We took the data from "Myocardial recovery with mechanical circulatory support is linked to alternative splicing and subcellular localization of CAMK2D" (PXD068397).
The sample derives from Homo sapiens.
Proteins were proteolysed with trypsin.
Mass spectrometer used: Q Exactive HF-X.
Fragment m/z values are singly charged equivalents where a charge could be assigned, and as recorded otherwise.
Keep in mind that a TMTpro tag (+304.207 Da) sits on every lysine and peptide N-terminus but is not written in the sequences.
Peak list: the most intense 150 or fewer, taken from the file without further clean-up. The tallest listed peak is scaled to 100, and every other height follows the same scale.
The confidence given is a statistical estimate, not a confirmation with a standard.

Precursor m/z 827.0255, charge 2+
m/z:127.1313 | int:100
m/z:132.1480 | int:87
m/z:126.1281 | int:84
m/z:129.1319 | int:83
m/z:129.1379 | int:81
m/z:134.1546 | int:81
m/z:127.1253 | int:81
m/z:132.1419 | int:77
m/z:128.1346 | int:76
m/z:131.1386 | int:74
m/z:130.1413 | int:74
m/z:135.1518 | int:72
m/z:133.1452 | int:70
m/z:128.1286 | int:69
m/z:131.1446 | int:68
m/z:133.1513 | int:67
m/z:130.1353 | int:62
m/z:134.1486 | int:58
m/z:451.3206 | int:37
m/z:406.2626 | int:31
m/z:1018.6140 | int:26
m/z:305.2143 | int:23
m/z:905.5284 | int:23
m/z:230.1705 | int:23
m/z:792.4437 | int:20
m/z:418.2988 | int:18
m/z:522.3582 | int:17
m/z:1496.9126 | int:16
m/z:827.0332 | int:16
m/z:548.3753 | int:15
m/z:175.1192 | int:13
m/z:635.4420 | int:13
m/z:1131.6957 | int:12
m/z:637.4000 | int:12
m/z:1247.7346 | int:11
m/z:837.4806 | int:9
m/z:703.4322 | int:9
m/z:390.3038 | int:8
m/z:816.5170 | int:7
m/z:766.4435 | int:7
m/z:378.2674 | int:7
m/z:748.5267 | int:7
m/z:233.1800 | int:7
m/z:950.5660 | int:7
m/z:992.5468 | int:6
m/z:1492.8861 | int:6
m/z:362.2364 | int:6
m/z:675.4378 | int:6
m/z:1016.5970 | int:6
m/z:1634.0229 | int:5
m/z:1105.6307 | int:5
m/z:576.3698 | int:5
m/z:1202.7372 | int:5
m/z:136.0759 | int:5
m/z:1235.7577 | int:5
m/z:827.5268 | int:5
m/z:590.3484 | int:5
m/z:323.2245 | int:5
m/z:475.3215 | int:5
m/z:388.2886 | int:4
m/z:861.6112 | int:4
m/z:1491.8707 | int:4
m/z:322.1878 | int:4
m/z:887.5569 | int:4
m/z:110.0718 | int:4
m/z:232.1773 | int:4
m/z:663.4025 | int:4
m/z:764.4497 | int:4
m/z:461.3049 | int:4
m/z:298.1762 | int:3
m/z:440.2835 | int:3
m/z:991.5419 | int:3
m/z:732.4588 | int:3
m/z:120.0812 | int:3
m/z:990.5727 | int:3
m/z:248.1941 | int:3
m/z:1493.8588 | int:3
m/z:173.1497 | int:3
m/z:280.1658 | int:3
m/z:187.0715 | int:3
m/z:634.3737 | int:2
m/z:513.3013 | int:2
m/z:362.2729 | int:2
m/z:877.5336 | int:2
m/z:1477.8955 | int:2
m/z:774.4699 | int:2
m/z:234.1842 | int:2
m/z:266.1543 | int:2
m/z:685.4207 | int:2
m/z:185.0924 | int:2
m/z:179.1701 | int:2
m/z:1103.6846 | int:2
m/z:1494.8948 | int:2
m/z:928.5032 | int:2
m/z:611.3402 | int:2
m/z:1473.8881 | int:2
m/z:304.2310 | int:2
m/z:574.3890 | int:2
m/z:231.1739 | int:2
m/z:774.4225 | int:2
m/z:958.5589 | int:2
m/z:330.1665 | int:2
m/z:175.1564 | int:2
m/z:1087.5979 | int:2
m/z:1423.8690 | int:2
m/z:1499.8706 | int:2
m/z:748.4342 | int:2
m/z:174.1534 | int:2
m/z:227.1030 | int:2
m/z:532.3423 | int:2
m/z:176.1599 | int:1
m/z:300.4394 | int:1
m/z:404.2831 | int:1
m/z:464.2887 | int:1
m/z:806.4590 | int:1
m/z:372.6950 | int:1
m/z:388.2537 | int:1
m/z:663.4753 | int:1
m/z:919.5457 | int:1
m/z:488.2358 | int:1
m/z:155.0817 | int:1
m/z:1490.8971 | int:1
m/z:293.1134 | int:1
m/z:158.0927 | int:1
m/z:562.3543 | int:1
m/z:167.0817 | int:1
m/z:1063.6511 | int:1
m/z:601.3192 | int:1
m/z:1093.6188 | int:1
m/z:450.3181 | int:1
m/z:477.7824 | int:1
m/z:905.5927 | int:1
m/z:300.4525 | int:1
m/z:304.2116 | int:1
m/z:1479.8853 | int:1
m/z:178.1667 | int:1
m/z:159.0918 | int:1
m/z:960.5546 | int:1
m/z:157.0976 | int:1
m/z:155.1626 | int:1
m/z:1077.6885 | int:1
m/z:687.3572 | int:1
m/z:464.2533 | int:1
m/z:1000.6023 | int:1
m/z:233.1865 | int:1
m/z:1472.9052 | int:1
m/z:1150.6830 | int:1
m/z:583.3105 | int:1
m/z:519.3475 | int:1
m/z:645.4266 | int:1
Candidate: LGTSELLLAK
Probability: 99%
Alternatives: nothing close
Modifications: only the fixed ones
Calculated mass: 1652.0370 Da
Explained intensity: 81%
Backbone bonds with an ion: 9 of 9
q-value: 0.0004
Neutral mass: 1652.036 Da
Matched peaks: 127.1313 [reporter], 132.1480 [reporter], 126.1281 [reporter], 129.1319 [reporter], 129.1379 [reporter], 134.1546 [reporter], 127.1253 [reporter], 132.1419 [reporter], 128.1346 [reporter], 131.1386 [reporter], 130.1413 [reporter], 135.1518 [reporter], 133.1452 [reporter], 128.1286 [reporter], 131.1446 [reporter], 133.1513 [reporter], 130.1353 [reporter], 134.1486 [reporter], 451.3206 [y1], 1018.6140 [b7], 305.2143 [intact tag], 905.5284 [b6], 792.4437 [b5], 418.2988 [b1], 522.3582 [y2], 827.0332 [precursor^2+], 548.3753 [a3], 635.4420 [y3], 1131.6957 [b8], 390.3038 [a1], 748.5267 [y4], 576.3698 [b3], 1202.7372 [b9], 1235.7577 [y9], 475.3215 [b2], 861.6112 [y5], 663.4025 [b4], 764.4497 [a5], 877.5336 [a6], 330.1665 [int SEL], 1077.6885 [y7], 1000.6023 [b7-H2O]